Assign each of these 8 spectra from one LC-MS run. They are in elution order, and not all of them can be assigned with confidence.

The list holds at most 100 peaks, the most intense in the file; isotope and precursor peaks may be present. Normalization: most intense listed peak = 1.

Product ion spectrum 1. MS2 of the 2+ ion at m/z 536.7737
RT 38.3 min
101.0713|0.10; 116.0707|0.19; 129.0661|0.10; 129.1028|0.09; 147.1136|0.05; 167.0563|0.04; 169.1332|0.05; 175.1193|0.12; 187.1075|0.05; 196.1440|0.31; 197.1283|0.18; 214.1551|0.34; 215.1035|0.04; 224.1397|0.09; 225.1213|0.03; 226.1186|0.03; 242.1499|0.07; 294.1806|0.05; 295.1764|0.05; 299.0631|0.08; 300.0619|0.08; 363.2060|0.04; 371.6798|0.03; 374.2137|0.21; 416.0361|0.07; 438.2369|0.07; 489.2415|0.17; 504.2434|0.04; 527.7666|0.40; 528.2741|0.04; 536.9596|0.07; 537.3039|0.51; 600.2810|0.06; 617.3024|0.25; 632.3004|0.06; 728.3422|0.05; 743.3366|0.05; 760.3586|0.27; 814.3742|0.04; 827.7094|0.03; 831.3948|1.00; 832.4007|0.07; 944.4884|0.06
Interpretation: no peptide assigned
Measured neutral mass: 1071.533 Da

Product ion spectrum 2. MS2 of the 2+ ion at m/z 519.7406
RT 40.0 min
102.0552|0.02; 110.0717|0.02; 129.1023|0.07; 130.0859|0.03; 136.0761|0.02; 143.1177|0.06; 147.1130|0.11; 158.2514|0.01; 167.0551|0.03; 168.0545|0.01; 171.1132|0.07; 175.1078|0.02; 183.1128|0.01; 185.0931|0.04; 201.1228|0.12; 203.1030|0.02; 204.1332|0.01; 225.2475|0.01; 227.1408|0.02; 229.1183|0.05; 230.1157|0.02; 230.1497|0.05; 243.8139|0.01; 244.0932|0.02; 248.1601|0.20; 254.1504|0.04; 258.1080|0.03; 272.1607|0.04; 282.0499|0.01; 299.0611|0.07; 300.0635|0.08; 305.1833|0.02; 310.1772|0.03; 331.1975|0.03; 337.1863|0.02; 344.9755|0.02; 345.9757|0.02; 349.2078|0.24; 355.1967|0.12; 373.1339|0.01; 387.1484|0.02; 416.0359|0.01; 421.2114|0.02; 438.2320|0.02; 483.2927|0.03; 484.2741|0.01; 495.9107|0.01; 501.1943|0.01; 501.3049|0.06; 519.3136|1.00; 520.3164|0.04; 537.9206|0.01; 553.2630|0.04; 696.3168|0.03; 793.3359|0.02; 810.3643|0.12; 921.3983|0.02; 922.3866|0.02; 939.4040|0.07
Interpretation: VENE[Methyl]DQYK (fairly high)
Precursor error: +0.1 ppm; Measured neutral mass: 1037.467 Da; Order not shown by the fragments: none
Peak labels: 201.12 a2; 810.36 y6; 147.11 y1; 939.40 y7; 129.10 y1-18; 229.12 b2; 553.26 y4; 310.18 y2; 696.32 y5; 130.09 y1-17; 102.06 immonium E; 438.23 y3; 922.39 y7-17; 793.34 y6-17; 421.21 y3-17; 921.40 y7-18; 387.15 internal ENE[Methyl]; 136.08 immonium Y; 373.13 internal NE[Methyl]D; 501.19 internal NE[Methyl]DQ

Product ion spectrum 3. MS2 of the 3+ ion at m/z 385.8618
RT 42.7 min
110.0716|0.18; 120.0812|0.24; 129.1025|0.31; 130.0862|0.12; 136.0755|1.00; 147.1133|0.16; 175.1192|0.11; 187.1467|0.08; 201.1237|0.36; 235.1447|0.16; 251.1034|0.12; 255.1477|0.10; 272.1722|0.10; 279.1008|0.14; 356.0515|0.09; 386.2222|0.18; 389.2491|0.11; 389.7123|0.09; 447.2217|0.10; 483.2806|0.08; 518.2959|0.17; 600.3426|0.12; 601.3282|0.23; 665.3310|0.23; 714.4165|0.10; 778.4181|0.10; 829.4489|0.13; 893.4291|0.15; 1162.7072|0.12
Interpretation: VYDLM[Oxidation]EK[Carbamidomethyl]GK (medium)
Measured neutral mass: 1154.564 Da
Peak labels: 136.08 immonium Y; 129.10 y1-18; 601.33 y5-64; 665.33 y5; 518.30 y4; 147.11 y1; 235.14 a2; 893.43 y7; 279.10 internal YD; 829.45 y7-64; 130.09 y1-17; 251.10 internal YD-28; 389.25 y3; 447.22 y7^2; 714.42 y6-64; 778.42 y6; 389.71 y6^2

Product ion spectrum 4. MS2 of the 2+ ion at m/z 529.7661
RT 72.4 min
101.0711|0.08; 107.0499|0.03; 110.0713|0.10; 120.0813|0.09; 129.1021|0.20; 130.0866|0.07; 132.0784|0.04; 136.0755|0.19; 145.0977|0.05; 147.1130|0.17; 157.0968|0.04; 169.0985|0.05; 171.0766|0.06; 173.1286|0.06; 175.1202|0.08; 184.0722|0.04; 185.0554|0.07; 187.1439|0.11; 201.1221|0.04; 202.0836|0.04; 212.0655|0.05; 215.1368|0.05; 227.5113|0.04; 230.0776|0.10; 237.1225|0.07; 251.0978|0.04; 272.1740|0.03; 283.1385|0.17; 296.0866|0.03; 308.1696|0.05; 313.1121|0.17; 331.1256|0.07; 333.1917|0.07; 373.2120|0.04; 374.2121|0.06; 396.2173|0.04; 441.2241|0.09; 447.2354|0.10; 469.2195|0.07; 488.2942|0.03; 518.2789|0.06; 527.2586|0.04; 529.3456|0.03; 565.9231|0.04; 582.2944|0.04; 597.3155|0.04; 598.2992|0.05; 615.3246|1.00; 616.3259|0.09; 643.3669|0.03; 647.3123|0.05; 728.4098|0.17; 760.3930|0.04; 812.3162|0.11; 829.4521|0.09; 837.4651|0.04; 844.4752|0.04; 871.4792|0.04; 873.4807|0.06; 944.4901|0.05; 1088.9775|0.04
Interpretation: NN[Deamidated]TIPANWK (low); else N[Deamidated]NTIPANWK (low)
The peaks do not settle the modification site.
Measured neutral mass: 1057.518 Da
Peak labels (best match): 615.32 y5; 129.10 y1-18; 283.14 internal PAN; 147.11 y1; 313.11 b3-18; 728.41 y6; 230.08 b2; 447.24 y3; 616.33 y5 M+1; 829.45 y7; 469.22 internal PANW; 130.09 y1-17; 331.13 b3; 333.19 y2; 518.28 y4; 598.30 y5-17; 169.10 internal PA; 944.49 y8; 308.17 y5^2; 212.07 b2-18; 202.08 a2

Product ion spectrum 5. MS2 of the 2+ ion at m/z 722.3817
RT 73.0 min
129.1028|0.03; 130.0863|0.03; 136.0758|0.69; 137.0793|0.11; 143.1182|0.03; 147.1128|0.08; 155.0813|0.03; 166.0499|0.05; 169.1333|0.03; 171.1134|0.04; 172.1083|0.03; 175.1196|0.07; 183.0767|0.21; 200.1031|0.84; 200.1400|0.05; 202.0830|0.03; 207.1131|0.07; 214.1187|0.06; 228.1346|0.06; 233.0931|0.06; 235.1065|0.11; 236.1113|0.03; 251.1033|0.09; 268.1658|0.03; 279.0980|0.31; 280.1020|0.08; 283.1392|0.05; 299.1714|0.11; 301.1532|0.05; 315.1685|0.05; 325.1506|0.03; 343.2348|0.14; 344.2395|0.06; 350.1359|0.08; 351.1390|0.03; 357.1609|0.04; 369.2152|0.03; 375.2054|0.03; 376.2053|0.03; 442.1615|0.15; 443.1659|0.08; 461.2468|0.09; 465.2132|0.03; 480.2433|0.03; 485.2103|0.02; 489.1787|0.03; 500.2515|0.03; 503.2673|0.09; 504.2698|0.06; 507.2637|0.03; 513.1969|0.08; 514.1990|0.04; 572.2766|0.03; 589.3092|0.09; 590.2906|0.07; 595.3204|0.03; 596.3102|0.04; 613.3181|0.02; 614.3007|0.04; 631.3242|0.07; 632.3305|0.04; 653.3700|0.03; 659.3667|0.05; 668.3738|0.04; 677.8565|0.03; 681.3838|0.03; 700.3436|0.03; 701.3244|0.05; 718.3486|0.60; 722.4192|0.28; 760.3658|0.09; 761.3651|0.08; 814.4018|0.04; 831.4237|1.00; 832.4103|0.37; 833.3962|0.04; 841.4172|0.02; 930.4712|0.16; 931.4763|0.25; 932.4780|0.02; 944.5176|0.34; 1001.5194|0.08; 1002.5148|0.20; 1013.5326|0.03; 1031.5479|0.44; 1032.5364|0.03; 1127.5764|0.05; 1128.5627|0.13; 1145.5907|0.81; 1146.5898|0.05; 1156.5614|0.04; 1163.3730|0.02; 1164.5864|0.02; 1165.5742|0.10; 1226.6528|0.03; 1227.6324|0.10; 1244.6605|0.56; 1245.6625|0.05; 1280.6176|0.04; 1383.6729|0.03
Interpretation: AQVNSLIQQ[Deamidated]NTAR (medium); else AQVNSLIQ[Deamidated]QNTAR (very low)
The peaks do not settle the modification site.
Measured neutral mass: 1442.749 Da
Peak labels (best match): 200.10 b2; 1145.59 y10; 718.35 y6; 1244.66 y11; 1031.55 y9; 944.52 y8; 183.08 b2-17; 1128.56 y10-17; 299.17 b3; 1227.63 y11-17; 461.25 y4; 175.12 y1; 590.29 y5; 214.12 internal VN; 228.13 internal QV; 1127.58 y10-18; 1146.59 y10 M+1; 200.14 internal QV-28; 1245.66 y11 M+1; 301.15 internal VNS; 315.17 internal NSL; 283.14 internal VNS-18; 701.32 y6-17; 814.40 y7-17; 596.31 b6-17; 1226.65 y11-18; 202.08 internal NS; 595.32 b6-18; 700.34 y6-18; 500.25 b5; 572.28 y5-18; 1013.53 y9-18; 677.86 y12-18^2; 172.11 a2

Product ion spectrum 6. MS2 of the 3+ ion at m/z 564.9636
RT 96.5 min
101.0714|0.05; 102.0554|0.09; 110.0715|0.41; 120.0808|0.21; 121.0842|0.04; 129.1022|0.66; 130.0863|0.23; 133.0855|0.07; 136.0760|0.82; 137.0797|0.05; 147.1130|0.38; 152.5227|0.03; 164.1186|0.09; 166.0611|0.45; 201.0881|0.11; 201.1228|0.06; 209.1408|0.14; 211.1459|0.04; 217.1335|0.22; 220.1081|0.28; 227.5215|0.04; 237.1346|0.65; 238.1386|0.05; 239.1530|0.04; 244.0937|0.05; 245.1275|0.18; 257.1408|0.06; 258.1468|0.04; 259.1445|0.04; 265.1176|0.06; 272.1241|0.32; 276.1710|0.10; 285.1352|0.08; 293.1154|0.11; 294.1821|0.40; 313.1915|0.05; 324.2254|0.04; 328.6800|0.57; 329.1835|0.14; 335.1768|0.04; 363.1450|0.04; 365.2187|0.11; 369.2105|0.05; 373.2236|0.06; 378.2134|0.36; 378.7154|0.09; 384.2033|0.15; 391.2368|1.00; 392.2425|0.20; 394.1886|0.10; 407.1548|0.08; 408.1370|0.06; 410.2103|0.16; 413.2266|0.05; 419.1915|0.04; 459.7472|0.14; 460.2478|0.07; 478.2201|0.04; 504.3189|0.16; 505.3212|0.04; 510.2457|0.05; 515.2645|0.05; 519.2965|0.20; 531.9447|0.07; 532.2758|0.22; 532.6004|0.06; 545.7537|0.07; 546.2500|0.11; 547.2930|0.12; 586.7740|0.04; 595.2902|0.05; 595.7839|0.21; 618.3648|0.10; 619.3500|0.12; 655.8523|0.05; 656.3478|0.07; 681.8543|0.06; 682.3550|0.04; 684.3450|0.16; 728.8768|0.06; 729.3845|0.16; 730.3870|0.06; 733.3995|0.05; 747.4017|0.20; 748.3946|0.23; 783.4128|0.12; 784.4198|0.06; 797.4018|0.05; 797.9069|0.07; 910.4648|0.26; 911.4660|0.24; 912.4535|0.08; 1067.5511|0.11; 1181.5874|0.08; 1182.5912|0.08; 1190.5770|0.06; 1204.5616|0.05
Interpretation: VHFKDGVYENIPFK (high)
Precursor error: +1.1 ppm; Measured neutral mass: 1691.869 Da; Order not shown by the fragments: D5-G6
Peak labels: 391.24 y3; 136.08 immonium Y; 129.10 y1-18; 237.13 b2; 110.07 immonium H; 294.18 y2; 147.11 y1; 272.12 internal DGV; 910.46 y7; 911.47 y7 M+1; 130.09 y1-17; 217.13 internal PF-28; 120.08 immonium F; 392.24 y3 M+1; 747.40 y6; 245.13 internal PF; 684.35 b6; 504.32 y4; 729.38 y6-18; 384.20 b3; 209.14 a2; 783.41 b7; 293.12 internal YE; 618.36 y5; 276.17 y2-18; 102.06 immonium E; 285.14 internal HF; 1182.59 y10 M+1; 407.15 internal YEN; 1181.59 y10; 797.91 y13^2 M+1; 531.94 y13^3; 656.35 a6; 784.42 b7 M+1; 265.12 internal YE-28; 728.88 y12^2; 730.39 y6-18 M+1; 257.14 internal HF-28; 373.22 y3-18; 413.23 internal HFK; 797.40 y13^2; 595.29 b10^2; 137.08 immonium Y M+1; 238.14 b2 M+1; 244.09 internal EN; 505.32 y4 M+1; 211.15 internal IP; 586.77 b10-17^2; 121.08 immonium F M+1

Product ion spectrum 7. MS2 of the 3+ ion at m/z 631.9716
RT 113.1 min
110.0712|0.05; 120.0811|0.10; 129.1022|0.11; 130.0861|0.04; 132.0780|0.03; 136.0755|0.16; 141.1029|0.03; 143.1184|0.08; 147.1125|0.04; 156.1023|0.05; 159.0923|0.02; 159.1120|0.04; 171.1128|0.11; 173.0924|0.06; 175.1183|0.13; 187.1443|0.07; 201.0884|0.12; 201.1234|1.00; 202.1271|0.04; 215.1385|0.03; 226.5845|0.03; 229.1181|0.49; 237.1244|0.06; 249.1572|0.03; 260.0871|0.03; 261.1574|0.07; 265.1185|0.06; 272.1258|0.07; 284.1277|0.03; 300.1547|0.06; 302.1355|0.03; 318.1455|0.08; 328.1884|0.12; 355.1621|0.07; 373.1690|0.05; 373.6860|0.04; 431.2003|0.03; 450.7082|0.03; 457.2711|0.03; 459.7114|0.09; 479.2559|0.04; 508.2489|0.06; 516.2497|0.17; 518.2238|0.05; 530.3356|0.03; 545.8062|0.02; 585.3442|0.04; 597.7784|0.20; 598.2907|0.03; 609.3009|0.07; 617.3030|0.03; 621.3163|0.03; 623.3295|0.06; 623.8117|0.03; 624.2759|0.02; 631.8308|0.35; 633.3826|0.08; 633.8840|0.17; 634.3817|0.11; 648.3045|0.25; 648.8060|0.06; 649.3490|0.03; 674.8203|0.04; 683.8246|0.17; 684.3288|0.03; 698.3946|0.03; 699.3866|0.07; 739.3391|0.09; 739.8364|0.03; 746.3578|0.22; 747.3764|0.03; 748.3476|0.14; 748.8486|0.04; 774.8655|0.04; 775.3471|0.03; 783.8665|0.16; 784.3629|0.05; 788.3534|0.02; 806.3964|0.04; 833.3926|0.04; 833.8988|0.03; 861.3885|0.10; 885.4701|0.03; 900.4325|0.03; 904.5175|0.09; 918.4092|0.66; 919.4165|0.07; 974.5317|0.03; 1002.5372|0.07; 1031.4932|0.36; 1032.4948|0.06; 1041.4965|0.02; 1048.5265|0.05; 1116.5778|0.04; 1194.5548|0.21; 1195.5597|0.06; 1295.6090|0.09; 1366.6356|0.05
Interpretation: DIVAEATYLGDHTM[Dioxidation]AVR (fairly high)
Precursor error: -0.5 ppm; Measured neutral mass: 1892.893 Da; Order not shown by the fragments: D1-I2, A15-V16
Peak labels: 201.12 a2; 918.41 y8; 229.12 b2; 1031.49 y9; 648.30 y11^2; 746.36 y6; 1194.55 y10; 597.78 y10^2; 683.82 y12^2; 516.25 y9^2; 136.08 immonium Y; 783.87 y14^2; 748.35 y13^2; 175.12 y1; 328.19 b3; 201.09 internal AE; 171.11 internal VA; 861.39 y7; 1295.61 y11; 739.34 y13-18^2; 459.71 y8^2; 143.12 internal VA-28; 609.30 y5; 919.42 y8 M+1; 272.13 internal AEA; 1195.56 y10 M+1; 648.81 y11^2 M+1; 1032.49 y9 M+1; 173.09 internal AT; 508.25 y4; 265.12 internal TY; 237.12 internal TY-28; 300.15 internal VAE; 784.36 y14^2 M+1; 1366.64 y12; 373.17 internal AEAT; 110.07 immonium H; 373.69 y6^2; 674.82 y12-18^2; 202.13 a2 M+1; 833.39 y15^2; 774.87 y14-18^2; 748.85 y13^2 M+1; 833.90 y15^2 M+1; 739.84 y13-18^2 M+1; 302.14 internal EAT; 684.33 y12^2 M+1; 431.20 y7^2; 775.35 b14^2; 450.71 y8-18^2

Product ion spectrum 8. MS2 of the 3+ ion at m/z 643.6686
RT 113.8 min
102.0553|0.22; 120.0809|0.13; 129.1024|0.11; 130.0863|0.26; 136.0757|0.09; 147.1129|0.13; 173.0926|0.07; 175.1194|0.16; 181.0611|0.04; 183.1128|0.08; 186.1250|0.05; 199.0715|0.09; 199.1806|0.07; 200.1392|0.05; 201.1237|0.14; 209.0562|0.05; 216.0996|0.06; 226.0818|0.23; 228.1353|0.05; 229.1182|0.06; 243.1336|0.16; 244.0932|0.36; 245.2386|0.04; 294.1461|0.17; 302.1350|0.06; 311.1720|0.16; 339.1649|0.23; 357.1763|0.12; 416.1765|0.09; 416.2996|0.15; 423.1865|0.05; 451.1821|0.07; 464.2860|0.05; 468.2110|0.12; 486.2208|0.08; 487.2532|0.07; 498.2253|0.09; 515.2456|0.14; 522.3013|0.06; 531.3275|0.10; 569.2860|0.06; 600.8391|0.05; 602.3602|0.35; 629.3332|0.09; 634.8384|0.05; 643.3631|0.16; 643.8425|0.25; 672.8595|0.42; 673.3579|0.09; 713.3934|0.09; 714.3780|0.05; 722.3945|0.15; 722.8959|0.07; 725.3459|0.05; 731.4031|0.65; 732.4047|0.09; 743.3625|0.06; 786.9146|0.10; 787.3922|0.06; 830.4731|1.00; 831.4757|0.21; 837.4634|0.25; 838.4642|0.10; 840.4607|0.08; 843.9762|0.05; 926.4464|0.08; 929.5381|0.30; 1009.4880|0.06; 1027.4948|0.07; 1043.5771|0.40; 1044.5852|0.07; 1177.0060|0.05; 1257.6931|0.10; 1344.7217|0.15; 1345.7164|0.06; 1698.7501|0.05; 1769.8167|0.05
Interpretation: unidentified
Measured neutral mass: 1927.984 Da

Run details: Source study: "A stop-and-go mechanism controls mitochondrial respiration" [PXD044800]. Source organism: Saccharomyces cerevisiae. Experimental condition: material: mitochondria. Proteolytic enzyme: trypsin. Instrument | Orbitrap Exploris 480.